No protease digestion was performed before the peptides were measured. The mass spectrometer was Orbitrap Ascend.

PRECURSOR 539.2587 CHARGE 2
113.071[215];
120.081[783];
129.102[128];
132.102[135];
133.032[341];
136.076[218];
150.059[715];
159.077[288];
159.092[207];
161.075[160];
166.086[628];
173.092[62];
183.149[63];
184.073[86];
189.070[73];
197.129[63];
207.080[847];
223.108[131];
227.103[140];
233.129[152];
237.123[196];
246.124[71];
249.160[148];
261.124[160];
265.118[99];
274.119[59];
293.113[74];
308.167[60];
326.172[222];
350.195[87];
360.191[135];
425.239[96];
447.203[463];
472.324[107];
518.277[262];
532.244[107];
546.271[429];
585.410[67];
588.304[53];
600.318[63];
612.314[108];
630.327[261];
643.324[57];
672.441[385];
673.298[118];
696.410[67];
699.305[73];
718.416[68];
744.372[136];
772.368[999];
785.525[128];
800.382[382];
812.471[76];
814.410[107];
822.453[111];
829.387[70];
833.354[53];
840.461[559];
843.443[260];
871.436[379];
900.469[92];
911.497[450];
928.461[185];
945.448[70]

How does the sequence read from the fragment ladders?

The precursor has m/z 539.2587 and charge 2+, which gives a neutral mass of 1076.503 Da.

y series, read from the C-terminus, starting from water plus a proton (19.018):
y1 150.059: +131.041 = M
y2 207.080: +57.021 = G
y ion 532.244: +325.164 = a stretch of undetermined residues
Between the last y ion and the whole peptide (MH+): 545.27 = a stretch of undetermined residues

Take a proton (1.007) as the start and read the b series from the N-terminus:
b2 197.129: +196.122 = tentatively P + V, order unknown
b3 360.191: +163.062 = Y
b4 546.271: +186.080 = W
b5 643.324: +97.053 = P
b6 772.368: +129.044 = E
b7 871.436: +99.068 = V
b8 928.461: +57.025 = G
Whole peptide (MH+, less water) minus the last b ion: 131.04 = M

So far the sequence reads <gap 196.122>YWPEVGM, with masses in place of the unread parts.

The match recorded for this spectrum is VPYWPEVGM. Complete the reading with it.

196.122 Da is VP, whose residues add up to 196.121.
Peptide mass: 1076.500 Da (calculated).

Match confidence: 98%
Fragment assignments: 136.076 (imm Y), 150.059 (y1), 159.092 (imm W), 189.070 (y2-H2O), 197.129 (b2), 207.080 (y2), 326.172 (internal PEV), 360.191 (b3), 447.203 (internal PYW), 518.277 (a4), 532.244 (y5), 546.271 (b4), 643.324 (b5), 673.298 (internal PYWPE), 744.372 (a6), 772.368 (b6), 843.443 (a7), 871.436 (b7), 900.469 (a8), 928.461 (b8)